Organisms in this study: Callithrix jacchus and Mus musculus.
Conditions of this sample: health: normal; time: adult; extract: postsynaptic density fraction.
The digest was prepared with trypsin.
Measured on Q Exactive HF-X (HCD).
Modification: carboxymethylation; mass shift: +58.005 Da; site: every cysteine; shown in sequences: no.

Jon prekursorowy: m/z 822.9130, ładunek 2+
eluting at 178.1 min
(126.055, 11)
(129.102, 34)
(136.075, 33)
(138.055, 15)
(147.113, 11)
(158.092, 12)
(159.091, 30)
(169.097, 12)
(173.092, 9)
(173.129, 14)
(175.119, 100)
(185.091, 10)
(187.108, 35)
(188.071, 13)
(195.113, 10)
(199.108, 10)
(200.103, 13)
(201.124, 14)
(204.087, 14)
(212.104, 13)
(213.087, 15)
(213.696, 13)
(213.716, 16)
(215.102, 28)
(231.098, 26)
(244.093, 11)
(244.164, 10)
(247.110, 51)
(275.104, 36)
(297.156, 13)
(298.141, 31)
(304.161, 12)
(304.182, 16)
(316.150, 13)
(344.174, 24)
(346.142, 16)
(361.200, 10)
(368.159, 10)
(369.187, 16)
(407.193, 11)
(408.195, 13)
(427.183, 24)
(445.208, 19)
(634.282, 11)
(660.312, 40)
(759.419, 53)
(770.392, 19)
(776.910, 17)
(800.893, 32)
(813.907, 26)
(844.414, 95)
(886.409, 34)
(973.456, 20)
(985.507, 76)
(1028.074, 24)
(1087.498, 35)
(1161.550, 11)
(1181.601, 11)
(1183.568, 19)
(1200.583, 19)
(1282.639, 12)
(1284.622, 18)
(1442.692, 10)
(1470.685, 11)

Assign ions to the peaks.
158.092 y1-NH3
159.091 imm W
173.092 internal AT
173.129 internal TV-CO
175.119 y1
199.108 internal PT
201.124 internal TV
247.110 a2
275.104 b2
344.174 y2-NH3
346.142 b3
361.200 y2
660.312 b6
759.419 y6
813.907 p-H2O^2
886.409 b8
985.507 y8
1181.601 y10-NH3
1183.568 b11
1282.639 y11-NH3
1284.622 b12
1470.685 b13

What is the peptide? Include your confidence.
CIATGRPEPTVTWR
ID confidence: 99%